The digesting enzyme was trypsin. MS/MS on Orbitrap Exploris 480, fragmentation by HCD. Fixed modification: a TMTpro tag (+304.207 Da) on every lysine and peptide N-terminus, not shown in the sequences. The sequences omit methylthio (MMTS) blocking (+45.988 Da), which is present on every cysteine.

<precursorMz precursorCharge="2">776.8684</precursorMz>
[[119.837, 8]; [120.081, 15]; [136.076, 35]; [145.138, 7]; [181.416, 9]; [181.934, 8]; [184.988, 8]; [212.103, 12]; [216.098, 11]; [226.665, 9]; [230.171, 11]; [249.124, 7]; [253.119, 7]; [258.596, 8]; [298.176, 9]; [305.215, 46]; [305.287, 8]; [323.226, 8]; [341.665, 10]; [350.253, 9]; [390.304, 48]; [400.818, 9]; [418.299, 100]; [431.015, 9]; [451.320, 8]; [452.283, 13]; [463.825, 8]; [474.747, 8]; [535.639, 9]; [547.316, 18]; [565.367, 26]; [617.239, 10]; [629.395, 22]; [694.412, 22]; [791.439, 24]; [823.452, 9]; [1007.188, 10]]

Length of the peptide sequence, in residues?
Peptide length = 10 residues.

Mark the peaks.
[(120.081, "immonium F"), (136.076, "immonium Y"), (253.119, "y2"), (305.215, "whole tag"), (452.283, "b1"), (565.367, "b2"), (694.412, "b3"), (823.452, "b4")]

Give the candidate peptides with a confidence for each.
#1 FLEETNCLYA - high

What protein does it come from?
Cullin-4A (CUL4A, Q13619), residues 235 to 244.

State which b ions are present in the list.
b1, b2, b3 and b4.